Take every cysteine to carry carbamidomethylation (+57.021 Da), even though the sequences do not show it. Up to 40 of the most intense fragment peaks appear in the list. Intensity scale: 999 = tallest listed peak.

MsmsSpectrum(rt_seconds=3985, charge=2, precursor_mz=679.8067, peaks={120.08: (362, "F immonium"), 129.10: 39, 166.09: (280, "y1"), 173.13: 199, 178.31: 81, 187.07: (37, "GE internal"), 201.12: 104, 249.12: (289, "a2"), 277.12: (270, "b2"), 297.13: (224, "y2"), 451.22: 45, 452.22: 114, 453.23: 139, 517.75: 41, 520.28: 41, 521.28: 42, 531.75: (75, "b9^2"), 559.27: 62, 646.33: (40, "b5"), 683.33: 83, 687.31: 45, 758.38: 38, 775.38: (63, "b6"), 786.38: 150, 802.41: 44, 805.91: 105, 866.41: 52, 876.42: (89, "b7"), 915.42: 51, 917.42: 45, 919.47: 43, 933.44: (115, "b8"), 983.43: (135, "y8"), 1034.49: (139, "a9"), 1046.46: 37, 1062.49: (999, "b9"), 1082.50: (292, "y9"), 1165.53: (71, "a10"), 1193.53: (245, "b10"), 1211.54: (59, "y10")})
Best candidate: FEVNRETGEMF 99%
Formula: C59H87N15O20S | Matched intensity: 70% | Bonds covered: 9 of 10 | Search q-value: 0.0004 | Source protein: Protocadherin gamma-C3 (PCDHGC3, Q9UN70) | Taxon: Homo sapiens | Observed mass: 1357.599 Da | Residues the ladder does not order: N4-R5

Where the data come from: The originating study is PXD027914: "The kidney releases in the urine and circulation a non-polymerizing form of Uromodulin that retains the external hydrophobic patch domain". The sample material stems from Homo sapiens. Experimental condition: method: Orbitrap Fusion Lumos, chymotrypsin digest, EThcD. Digestion protease: chymotrypsin. Fragmentation type: HCD.